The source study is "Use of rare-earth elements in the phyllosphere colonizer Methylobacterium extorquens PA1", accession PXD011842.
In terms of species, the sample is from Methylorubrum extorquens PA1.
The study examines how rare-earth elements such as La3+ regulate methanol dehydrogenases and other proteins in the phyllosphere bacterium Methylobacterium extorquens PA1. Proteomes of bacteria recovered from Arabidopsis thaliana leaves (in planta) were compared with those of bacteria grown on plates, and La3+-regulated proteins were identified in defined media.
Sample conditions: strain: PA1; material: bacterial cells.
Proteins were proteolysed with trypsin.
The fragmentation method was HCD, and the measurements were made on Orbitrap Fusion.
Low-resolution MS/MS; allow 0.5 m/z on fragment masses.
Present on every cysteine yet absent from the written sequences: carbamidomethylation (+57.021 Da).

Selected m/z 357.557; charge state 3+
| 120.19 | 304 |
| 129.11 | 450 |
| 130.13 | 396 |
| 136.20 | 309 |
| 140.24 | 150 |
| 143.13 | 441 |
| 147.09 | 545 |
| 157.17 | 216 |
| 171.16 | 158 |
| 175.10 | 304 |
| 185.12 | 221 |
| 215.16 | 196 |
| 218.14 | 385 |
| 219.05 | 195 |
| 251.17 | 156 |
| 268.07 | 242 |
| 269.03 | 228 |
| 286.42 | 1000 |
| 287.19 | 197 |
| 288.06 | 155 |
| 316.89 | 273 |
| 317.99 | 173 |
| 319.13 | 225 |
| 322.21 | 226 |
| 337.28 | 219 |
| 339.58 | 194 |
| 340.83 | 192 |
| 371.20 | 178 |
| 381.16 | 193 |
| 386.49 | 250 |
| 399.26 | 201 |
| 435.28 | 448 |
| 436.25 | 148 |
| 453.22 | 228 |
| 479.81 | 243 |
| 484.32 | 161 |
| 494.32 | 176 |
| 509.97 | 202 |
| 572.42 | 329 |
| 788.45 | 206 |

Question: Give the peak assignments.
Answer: 147.09 y1; 129.11 y1-H2O; 218.14 y2; 268.07 b2-H2O; 399.26 b3; 381.16 b3-H2O; 371.20 a3; 494.32 b4-H2O

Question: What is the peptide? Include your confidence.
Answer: {"ERLLELVAK": "99%"}

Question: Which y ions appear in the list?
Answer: y1 and y2.

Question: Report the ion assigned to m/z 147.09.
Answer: The annotation at m/z 147.09 is y1, which stands for the last residue (K), charge 1+.

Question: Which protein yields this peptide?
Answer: GTPase Era (era, A0A1P8QUH7), residues 157 to 165.